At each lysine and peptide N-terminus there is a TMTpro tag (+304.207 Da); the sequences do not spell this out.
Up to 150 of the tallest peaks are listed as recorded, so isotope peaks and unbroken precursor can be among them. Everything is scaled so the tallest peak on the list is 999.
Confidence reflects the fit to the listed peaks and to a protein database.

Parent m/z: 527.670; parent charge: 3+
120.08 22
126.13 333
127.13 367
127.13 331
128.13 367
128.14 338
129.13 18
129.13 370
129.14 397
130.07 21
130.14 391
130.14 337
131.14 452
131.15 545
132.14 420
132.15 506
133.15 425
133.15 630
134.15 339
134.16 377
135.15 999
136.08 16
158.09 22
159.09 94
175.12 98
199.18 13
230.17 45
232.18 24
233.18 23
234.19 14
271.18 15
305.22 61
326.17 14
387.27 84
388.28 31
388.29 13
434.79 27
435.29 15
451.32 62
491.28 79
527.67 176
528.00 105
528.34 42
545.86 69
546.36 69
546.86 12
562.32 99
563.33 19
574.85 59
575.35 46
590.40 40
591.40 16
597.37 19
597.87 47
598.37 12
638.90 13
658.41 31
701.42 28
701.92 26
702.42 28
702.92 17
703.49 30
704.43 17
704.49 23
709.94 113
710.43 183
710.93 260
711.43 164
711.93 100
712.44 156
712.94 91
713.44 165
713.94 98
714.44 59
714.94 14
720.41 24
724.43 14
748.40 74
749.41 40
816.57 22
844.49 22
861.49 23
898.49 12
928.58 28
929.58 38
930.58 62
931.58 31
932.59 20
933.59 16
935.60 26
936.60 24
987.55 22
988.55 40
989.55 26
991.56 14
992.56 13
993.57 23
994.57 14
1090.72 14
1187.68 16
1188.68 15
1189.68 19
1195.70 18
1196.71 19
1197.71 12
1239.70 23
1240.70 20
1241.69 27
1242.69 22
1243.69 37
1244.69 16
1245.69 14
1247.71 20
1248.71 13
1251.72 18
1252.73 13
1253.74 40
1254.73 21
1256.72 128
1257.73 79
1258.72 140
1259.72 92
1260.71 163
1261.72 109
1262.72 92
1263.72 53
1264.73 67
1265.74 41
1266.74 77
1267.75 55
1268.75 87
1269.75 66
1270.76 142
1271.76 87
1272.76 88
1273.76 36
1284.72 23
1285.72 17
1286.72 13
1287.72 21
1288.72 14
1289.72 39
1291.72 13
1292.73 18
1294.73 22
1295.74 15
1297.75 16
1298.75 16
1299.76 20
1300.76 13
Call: ADAWLLRK
Match probability: 0.99
Not ruled out: -
Formula: C61[13C]14H123N15[15N]4O17
Bonds covered: 5 of 7
Organism: Mus musculus
Measured neutral mass: 1579.988 Da
Order taken from the database: A1-D2, L6-R7
Fragment matches:
- 126.13: reporter
- 127.13: reporter
- 127.13: reporter
- 128.13: reporter
- 128.14: reporter
- 129.13: reporter
- 129.13: reporter
- 129.14: reporter
- 130.14: reporter
- 130.14: reporter
- 131.14: reporter
- 131.15: reporter
- 132.14: reporter
- 132.15: reporter
- 133.15: reporter
- 133.15: reporter
- 134.15: reporter
- 134.16: reporter
- 135.15: reporter
- 159.09: imm W
- 305.22: cleaved tag
- 451.32: y1
- 491.28: b2
- 527.67: prec^3
- 528.00: prec^3 iso1
- 528.34: prec^3 iso2
- 545.86: y6^2
- 546.36: y6^2 iso1
- 546.86: y6^2 iso2
- 562.32: b3
- 563.33: b3 iso1
- 590.40: y2-NH3
- 591.40: y2-NH3 iso1
- 703.49: y3-NH3
- 704.49: y3-NH3 iso1
- 720.41: a4
- 748.40: b4
- 749.41: b4 iso1
- 816.57: y4-NH3
- 861.49: b5
- 1090.72: y6

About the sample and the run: The origin of the sample is Mus musculus. The enzyme used for digestion was trypsin. Spectra from Orbitrap Exploris 480, fragmentation method HCD.